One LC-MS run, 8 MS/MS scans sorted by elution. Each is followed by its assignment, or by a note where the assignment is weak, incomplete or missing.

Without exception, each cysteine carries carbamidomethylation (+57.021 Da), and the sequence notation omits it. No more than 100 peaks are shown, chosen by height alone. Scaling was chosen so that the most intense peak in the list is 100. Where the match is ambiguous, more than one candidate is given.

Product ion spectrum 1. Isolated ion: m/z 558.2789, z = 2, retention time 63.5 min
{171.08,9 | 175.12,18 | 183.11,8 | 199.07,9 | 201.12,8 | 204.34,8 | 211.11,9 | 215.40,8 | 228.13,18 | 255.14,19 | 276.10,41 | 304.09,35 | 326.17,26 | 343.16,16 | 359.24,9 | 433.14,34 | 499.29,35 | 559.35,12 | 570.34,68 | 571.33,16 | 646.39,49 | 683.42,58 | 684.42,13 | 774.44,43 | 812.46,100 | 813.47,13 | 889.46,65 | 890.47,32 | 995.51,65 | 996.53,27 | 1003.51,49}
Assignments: nothing assigned
Best match: none found

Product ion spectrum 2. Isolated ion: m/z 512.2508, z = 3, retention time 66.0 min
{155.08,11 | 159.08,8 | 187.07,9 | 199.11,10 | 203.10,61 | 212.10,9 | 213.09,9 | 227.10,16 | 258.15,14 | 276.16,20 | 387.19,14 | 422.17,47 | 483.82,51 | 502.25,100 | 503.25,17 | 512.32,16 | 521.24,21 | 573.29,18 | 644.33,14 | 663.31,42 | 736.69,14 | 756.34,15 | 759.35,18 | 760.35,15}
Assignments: nothing assigned
Best match: no confident match

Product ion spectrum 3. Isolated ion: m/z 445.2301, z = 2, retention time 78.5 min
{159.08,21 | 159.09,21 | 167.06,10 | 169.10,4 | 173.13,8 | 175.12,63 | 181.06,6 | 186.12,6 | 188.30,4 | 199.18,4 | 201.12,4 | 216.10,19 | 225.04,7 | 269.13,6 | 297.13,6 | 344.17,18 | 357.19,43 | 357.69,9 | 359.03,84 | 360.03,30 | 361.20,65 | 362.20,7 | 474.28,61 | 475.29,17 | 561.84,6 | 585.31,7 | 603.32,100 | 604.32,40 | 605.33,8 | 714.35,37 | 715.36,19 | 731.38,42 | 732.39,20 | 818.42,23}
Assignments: 175.12 is y1, 361.20 is y2, 474.28 is y3, 603.32 is y4, 731.38 is y5, 818.42 is y6, 159.08 is b2, 344.17 is y2-17, 585.31 is y4-18, 714.35 is y5-17, 357.19 is y5-18(2+), 269.13 is b3-18, 216.10 is int. SQ, 159.09 is Imm-W, 357.69 is y5-18(2+)+i, 362.20 is y2+i, 475.29 is y3+i, 604.32 is y4+i, 605.33 is y4+2i, 732.39 is y5+i
Best match: ASQELWR
Est. probability: 0.98
Other candidates: nothing close
PTMs: none
Intensity explained: 76%

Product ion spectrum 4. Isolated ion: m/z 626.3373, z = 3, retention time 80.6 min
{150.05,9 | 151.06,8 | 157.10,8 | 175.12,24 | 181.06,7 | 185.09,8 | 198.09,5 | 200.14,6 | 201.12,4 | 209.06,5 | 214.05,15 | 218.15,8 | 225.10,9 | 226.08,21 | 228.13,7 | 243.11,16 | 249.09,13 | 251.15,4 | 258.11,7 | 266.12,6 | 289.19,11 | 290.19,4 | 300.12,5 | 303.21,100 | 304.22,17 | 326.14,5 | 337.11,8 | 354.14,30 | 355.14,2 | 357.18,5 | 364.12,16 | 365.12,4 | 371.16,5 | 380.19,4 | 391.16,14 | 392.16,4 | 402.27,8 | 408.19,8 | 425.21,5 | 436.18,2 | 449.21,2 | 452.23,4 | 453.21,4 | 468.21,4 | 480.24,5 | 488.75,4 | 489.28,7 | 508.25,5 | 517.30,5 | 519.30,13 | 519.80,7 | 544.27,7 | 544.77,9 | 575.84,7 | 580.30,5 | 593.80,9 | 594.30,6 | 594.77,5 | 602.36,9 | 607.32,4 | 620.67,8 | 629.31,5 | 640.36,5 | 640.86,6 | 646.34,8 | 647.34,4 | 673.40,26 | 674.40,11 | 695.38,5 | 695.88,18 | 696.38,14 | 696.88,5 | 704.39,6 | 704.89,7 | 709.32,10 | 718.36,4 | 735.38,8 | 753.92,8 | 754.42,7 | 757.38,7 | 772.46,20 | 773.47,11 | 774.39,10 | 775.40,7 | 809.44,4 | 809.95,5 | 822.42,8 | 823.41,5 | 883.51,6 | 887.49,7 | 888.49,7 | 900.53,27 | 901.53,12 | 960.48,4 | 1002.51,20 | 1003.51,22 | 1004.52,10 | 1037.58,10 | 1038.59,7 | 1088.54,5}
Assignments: nothing assigned
Best match: none found

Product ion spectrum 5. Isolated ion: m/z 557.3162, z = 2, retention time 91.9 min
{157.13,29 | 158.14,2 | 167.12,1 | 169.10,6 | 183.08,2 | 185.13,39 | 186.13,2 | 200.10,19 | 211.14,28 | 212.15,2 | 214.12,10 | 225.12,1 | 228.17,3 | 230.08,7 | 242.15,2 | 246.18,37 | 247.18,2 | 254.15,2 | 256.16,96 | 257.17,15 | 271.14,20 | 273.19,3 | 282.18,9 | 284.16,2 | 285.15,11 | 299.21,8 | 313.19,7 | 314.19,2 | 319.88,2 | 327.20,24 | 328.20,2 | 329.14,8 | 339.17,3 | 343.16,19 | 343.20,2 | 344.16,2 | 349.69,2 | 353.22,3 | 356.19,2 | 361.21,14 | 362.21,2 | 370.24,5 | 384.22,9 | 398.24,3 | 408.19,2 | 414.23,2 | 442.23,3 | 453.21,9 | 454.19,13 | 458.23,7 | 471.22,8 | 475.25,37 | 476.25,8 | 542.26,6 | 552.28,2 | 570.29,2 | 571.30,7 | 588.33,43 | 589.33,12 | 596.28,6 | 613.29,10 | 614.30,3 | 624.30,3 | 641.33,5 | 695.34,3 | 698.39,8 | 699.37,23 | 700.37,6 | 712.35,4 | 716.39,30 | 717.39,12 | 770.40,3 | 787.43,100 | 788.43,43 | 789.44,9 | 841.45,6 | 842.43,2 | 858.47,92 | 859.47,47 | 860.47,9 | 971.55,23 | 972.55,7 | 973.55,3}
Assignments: nothing assigned
Best match: no peptide assigned

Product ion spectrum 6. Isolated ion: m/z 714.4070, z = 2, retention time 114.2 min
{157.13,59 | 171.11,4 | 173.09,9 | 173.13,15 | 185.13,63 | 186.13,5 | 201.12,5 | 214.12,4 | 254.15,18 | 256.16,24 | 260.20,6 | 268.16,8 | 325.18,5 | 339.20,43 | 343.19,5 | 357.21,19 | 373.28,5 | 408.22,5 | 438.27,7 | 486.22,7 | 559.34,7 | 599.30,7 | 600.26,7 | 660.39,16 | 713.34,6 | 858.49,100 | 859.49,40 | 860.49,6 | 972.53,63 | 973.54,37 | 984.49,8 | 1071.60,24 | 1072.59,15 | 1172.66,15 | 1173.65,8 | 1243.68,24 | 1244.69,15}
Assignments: nothing assigned
Best match: no confident match

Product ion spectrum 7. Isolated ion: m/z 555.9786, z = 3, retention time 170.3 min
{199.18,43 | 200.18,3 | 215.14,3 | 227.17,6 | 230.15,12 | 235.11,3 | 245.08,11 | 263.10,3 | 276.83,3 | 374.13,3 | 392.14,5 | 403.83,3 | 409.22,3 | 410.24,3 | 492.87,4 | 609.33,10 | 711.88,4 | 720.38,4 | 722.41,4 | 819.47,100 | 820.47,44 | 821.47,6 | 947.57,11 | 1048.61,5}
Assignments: 409.22 is y3, 609.33 is y5, 722.41 is y6, 819.47 is y7, 410.24 is y7(2+), 947.57 is y8, 1048.61 is y9, 720.38 is y12(2+), 227.17 is b2, 711.88 is y12-17(2+), 199.18 is a2, 230.15 is int. TK, 235.11 is int. SF, 245.08 is int. ED, 263.10 is int. DF, 392.14 is int. EDF, 200.18 is a2+i, 820.47 is y7+i, 821.47 is y7+2i
Best match: IIEDFTKPLSLSFR
Est. probability: 0.98
Other candidates: nothing close
PTMs: none
Intensity explained: 95%

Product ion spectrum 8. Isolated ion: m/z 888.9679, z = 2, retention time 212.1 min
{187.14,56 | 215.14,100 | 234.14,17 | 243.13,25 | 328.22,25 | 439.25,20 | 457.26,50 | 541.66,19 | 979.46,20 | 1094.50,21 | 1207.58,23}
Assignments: 234.14 is y2, 979.46 is y9, 1094.50 is y10, 1207.58 is y11, 215.14 is b2, 328.22 is b3, 457.26 is b4, 439.25 is b4-18, 187.14 is a2, 243.13 is int. LE
Best match: TLLEIIDAVM(ox)ADIESK
Est. probability: 0.90
Other candidates: nothing close
PTMs: oxidation on M10
Intensity explained: 95%

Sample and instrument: The digest was prepared with trypsin. Mass spectrometer used: Q Exactive HF.